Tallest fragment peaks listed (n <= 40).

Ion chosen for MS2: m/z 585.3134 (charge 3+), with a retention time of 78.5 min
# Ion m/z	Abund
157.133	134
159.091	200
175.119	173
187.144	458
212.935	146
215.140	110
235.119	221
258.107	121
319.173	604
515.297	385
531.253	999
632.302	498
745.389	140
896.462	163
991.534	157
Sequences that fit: {"TIPHFVGGSLLTPDSGR": "high"}
Mods: none | Theoretical neutral mass: 1752.9159 Da | Share of listed intensity explained: 78% | Cleavages seen: 7 of 16 | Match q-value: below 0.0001
Peak identities:
531.25: y5
319.17: y3
632.30: y6
187.14: a2
235.12: internal-PH
175.12: y1
896.46: b9
991.53: b10-H2O
745.39: y7
215.14: b2

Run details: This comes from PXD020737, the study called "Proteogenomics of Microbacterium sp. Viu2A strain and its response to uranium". Biological source: Microbacterium sp. Sample details: strain: Viu2A. The digesting enzyme was trypsin. For these measurements the instrument was Q Exactive HF.